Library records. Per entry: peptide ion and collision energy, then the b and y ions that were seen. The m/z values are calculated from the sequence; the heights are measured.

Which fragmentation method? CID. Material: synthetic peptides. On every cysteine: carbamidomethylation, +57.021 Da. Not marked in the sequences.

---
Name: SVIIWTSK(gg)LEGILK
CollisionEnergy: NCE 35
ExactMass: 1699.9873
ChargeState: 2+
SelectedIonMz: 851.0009
MZ: [260.197, 300.192, 373.281, 413.276, 430.302, 457.787, 501.303, 515.290, 551.827, 559.345, 571.832, 599.355, 636.353, 644.867, 664.864, 672.429, 700.403, 701.409, 721.406, 757.951, 777.948, 787.435, 807.485, 914.567, 1001.599, 1029.573, 1102.647, 1142.657, 1271.699, 1288.726, 1328.721, 1401.810, 1441.805, 1514.894, 1554.889]
h: [9, 35, 6, 24, 38, 2, 2, 1, 4, 33, 7, 18, 13, 22, 4, 40, 12, 41, 2, 40, 3, 7, 3, 21, 59, 12, 100, 18, 29, 89, 5, 18, 20, 2, 13]
ann: ["y_2+", "b_3+", "y_3+", "b_4+", "y_4+", "y_7++", "y_8++", "b_8++", "y_9++", "y_5+", "b_9++", "b_5+", "b_10++", "y_10++", "b_11++", "y_6+", "b_6+", "y_11++", "b_12++", "y_12++", "b_13++", "b_7+", "y_13++", "y_7+", "y_8+", "b_8+", "y_9+", "b_9+", "b_10+", "y_10+", "b_11+", "y_11+", "b_12+", "y_12+", "b_13+"]

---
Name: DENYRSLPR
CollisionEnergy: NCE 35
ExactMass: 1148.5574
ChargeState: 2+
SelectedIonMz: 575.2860
MZ: [175.119, 245.077, 272.172, 314.698, 359.120, 385.256, 396.230, 453.251, 472.288, 488.230, 517.773, 522.183, 678.284, 765.316, 791.452, 878.400, 905.495, 975.453]
h: [4, 2, 6, 1, 3, 3, 2, 31, 10, 7, 100, 2, 3, 2, 2, 11, 2, 4]
ann: ["y_1+", "b_2+", "y_2+", "y_5++", "b_3+", "y_3+", "y_6++", "y_7++", "y_4+", "b_8++", "y_8++", "b_4+", "b_5+", "b_6+", "y_6+", "b_7+", "y_7+", "b_8+"]

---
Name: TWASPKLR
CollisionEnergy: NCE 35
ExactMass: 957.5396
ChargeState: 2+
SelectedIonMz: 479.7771
MZ: [175.119, 257.179, 288.134, 300.695, 336.214, 359.171, 429.253, 446.203, 513.351, 600.383, 671.420, 784.435]
h: [2, 1, 38, 1, 4, 7, 12, 3, 21, 28, 100, 2]
ann: ["y_1+", "y_4++", "b_2+", "y_5++", "y_6++", "b_3+", "y_7++", "b_4+", "y_4+", "y_5+", "y_6+", "b_7+"]

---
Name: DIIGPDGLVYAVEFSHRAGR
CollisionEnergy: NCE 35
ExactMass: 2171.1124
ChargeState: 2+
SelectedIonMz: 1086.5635
MZ: [752.905, 781.409, 830.438, 887.455, 915.966, 959.481, 972.508, 1029.050, 1058.549, 1129.586, 1292.649]
h: [1, 100, 9, 3, 6, 1, 4, 71, 1, 1, 2]
ann: ["y_13++", "b_8+", "y_7+", "y_16++", "y_17++", "y_8+", "y_18++", "y_19++", "y_9+", "y_10+", "y_11+"]

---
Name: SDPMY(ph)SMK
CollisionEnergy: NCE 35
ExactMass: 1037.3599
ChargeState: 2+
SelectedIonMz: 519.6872
MZ: [203.066, 418.658, 608.215, 739.255, 836.308]
h: [3, 100, 1, 1, 12]
ann: ["b_2+", "y_6++", "y_4+", "y_5+", "y_6+"]

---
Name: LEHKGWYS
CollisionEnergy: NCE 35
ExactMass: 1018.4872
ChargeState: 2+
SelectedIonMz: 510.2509
MZ: [243.134, 269.113, 376.198, 380.193, 389.188, 453.709, 457.730, 565.309, 640.309, 751.389, 777.368, 906.410, 914.452]
h: [10, 8, 1, 9, 63, 8, 100, 2, 8, 11, 36, 2, 4]
ann: ["b_2+", "y_2+", "b_6++", "b_3+", "y_6++", "y_7++", "b_7++", "b_5+", "y_5+", "b_6+", "y_6+", "y_7+", "b_7+"]

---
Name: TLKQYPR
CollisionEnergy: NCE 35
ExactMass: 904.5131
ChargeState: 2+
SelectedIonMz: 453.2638
MZ: [175.119, 215.139, 272.172, 343.234, 346.198, 366.208, 402.740, 435.235, 471.293, 563.294, 634.356, 691.389, 731.409]
h: [8, 8, 10, 4, 100, 2, 13, 43, 13, 68, 4, 53, 2]
ann: ["y_1+", "b_2+", "y_2+", "b_3+", "y_5++", "b_6++", "y_6++", "y_3+", "b_4+", "y_4+", "b_5+", "y_5+", "b_6+"]